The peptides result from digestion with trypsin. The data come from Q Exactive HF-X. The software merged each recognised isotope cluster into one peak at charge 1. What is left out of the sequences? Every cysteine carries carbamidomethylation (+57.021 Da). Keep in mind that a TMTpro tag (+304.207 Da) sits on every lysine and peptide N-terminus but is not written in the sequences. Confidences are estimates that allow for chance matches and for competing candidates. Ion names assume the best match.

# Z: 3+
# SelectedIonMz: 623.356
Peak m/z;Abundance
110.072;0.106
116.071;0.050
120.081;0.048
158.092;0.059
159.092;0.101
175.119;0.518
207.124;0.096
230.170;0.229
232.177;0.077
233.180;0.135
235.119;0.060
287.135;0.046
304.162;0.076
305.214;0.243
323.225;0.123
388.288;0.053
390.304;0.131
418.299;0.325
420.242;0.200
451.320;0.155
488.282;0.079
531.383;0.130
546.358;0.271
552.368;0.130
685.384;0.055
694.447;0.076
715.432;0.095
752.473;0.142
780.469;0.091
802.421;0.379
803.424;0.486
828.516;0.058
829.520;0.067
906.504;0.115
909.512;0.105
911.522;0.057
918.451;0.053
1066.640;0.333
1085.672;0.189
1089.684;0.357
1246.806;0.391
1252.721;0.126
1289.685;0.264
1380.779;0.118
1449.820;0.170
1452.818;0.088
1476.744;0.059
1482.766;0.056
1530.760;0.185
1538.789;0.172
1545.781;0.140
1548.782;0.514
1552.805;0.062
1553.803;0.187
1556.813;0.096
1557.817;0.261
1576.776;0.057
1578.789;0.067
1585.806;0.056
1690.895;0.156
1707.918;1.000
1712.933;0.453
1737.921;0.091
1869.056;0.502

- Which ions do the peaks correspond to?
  {"y1": 175.119, "y6": 802.421, "b4": 1066.640, "whole tag": 305.214, "b1": 420.242, "b5": 1252.721, "b6": 1380.779, "imm W": 159.092, "y4": 488.282, "y2": 304.162, "y1-NH3": 158.092, "y2-NH3": 287.135}

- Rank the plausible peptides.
  DVKDWQALER
How sure: 99%

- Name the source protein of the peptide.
  NADH dehydrogenase [ubiquinone] 1 alpha subcomplex subunit 1 (NDUFA1, A0A9F2R5H7), residues 59 to 68.

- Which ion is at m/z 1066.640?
  At m/z 1066.640 the ion is b4, which denotes the first 4 residues (DVKD), charge 1+.

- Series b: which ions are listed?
  b1, b4, b5 and b6.

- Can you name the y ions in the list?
  y1, y2, y4 and y6.